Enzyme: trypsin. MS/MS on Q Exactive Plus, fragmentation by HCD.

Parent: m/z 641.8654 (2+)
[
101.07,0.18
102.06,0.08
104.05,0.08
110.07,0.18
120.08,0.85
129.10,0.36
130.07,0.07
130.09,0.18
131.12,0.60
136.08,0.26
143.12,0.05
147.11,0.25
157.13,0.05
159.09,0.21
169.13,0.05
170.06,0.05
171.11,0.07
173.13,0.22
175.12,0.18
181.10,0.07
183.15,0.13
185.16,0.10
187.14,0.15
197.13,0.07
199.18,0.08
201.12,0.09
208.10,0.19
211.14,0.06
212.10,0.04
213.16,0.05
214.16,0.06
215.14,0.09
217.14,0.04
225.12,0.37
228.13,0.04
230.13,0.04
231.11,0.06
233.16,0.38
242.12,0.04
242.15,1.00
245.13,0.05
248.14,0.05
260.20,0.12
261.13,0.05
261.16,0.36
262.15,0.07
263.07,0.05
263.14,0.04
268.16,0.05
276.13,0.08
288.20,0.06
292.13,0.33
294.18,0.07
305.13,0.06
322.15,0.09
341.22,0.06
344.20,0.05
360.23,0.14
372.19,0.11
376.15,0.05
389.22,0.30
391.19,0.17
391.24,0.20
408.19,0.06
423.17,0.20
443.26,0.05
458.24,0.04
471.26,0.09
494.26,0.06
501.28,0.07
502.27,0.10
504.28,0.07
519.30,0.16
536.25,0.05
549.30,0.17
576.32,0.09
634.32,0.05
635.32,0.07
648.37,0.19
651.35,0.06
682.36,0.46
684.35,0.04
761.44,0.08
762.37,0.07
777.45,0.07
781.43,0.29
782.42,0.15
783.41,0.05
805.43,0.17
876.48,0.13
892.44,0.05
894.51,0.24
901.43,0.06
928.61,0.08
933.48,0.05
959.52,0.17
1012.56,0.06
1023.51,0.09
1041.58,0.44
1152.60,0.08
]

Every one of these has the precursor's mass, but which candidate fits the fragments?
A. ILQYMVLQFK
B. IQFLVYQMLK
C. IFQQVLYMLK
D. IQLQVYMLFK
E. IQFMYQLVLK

B = IQFLVYQMLK.

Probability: 0.99
Peaks accounted for: 147.11: y1, 260.20: y2, 391.24: y3, 519.30: y4, 682.36: y5, 781.43: y6, 894.51: y7, 1041.58: y8, 242.15: b2, 389.22: b3, 129.10: y1-H2O, 130.09: y1-NH3, 501.28: y4-H2O, 502.27: y4-NH3, 225.12: b2-NH3, 372.19: b3-NH3, 214.16: a2, 360.23: internal-FLV, 423.17: internal-YQM, 504.28: internal-LVYQ, 536.25: internal-YQML, 101.07: imm Q, 104.05: imm M, 120.08: imm F, 136.08: imm Y